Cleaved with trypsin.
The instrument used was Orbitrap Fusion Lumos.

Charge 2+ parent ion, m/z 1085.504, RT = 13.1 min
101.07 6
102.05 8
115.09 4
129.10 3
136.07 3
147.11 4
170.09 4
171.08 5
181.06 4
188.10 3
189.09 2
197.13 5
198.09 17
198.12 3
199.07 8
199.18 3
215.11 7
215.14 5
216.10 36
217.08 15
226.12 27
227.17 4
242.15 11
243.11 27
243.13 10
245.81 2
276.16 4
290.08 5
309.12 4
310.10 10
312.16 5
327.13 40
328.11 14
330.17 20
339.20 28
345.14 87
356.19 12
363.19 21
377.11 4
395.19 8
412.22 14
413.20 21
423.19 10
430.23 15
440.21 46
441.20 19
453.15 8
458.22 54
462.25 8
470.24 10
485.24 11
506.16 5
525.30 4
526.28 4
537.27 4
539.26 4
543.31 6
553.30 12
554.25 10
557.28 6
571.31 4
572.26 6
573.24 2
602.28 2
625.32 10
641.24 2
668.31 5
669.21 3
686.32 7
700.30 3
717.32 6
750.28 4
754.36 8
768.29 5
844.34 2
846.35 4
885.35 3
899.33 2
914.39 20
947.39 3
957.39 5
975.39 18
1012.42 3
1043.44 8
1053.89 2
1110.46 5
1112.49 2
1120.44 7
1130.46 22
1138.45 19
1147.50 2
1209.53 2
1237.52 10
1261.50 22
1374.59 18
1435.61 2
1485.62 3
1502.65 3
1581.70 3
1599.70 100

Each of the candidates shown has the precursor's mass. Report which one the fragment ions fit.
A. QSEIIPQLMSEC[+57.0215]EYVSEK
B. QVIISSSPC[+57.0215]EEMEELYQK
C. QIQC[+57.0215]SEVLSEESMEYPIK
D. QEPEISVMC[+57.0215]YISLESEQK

A fits best. b and y ions matched in the spectrum: 17 for A, 1 for B, 2 for C and 2 for D.

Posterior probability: 0.99
Ions assigned: a1 = 101.07; imm E = 102.05; y1-H2O = 129.10; imm Y = 136.07; y1 = 147.11; a2 = 188.10; SE-CO internal = 189.09; b2-H2O = 198.09; PQ-CO internal = 198.12; b2-NH3 = 199.07; II-CO internal = 199.18; EI-CO internal = 215.14; b2 = 216.10; SE internal = 217.08; PQ internal = 226.12; II internal = 227.17; QL internal = 242.15; EI internal = 243.13; y2 = 276.16; EC[+57.0215] internal = 290.08; SEI-H2O internal = 312.16; b3-H2O = 327.13; b3-NH3 = 328.11; SEI internal = 330.17; IPQ internal = 339.20; b3 = 345.14; y3 = 363.19; SEC[+57.0215] internal = 377.11; a4 = 430.23; b4-H2O = 440.21; b4-NH3 = 441.20; b4 = 458.22; y4 = 462.25; PQLM internal = 470.24; SEC[+57.0215]E internal = 506.16; a5 = 543.31; b5-H2O = 553.30; PQLMS internal = 557.28; b5 = 571.31; y5 = 625.32; PQLMSE internal = 686.32; y6 = 754.36; y7 = 914.39; y8 = 1043.44; y9 = 1130.46; y10 = 1261.50; y11 = 1374.59; y12-NH3 = 1485.62; y12 = 1502.65; y13-H2O = 1581.70; y13 = 1599.70